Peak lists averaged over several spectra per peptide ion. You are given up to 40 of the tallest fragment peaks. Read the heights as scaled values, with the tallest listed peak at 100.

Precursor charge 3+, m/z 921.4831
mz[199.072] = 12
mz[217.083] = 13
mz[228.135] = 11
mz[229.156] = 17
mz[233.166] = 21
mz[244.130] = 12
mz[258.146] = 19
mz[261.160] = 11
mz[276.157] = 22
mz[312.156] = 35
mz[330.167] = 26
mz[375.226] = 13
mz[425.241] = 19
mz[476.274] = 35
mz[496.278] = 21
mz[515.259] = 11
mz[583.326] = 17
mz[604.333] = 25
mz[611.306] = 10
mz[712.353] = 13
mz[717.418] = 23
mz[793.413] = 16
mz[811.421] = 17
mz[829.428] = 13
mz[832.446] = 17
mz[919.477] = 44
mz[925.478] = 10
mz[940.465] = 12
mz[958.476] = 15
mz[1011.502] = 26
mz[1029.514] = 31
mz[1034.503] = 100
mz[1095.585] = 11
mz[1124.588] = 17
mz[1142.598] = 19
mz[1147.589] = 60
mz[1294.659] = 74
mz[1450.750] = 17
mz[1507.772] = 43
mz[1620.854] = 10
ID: ESILADTVEALIGGVFLDSDIQTVEK (high, 99%)
Molecular formula: C122H200N28O44; Bond coverage: 18 of 25
Fragment ions:
199.072: b2-H2O
217.083: b2
228.135: IGG internal
233.166: FL-CO internal
258.146: y2-H2O
261.160: FL internal
276.157: y2
312.156: b3-H2O
330.167: b3
375.226: y3
425.241: b4-H2O
476.274: y4
496.278: b5-H2O
604.333: y5
611.306: b6-H2O
712.353: b7-H2O
717.418: y6
811.421: b8-H2O
829.428: b8
832.446: y7
919.477: y8
940.465: b9-H2O
958.476: b9
1011.502: b10-H2O
1029.514: b10
1034.503: y9
1124.588: b11-H2O
1142.598: b11
1147.589: y10
1294.659: y11
1450.750: y13
1507.772: y14
1620.854: y15

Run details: Species: Escherichia coli. Fragmentation used: HCD.